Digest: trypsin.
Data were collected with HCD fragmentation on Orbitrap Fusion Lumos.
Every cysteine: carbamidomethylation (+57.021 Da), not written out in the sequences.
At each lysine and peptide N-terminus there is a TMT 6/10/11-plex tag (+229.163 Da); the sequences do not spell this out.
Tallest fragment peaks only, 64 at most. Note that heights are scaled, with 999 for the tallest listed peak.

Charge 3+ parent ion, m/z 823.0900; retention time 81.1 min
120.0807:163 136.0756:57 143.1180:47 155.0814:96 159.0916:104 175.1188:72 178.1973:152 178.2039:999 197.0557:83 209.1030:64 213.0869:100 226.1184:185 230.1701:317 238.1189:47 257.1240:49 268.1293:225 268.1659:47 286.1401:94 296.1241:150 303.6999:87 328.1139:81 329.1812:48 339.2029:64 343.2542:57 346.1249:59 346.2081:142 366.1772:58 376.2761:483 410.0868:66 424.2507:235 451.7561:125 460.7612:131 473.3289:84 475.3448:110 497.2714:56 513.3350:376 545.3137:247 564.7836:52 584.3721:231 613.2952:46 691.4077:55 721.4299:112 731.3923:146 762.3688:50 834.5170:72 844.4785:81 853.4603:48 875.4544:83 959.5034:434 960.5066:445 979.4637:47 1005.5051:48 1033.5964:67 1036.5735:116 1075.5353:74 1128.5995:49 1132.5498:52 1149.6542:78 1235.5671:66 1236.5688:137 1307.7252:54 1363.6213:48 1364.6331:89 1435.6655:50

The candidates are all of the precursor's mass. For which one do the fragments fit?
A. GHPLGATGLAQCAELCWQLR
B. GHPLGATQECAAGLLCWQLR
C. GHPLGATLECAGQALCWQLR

Option A, GHPLGATGLAQCAELCWQLR. Matches among the b and y ions: 11 for A, 7 for B and 7 for C.

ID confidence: 0.99
Identified fragments: 175.1188 (y1) | 762.3688 (y5) | 875.4544 (y6) | 1075.5353 (y8) | 1235.5671 (y9) | 1363.6213 (y10) | 424.2507 (b2) | 691.4077 (b5) | 346.2081 (b5²⁺) | 460.7612 (b8²⁺) | 1033.5964 (b9) | 451.7561 (b8-H2O²⁺) | 159.0916 (W immonium) | 230.1701 (tag ion)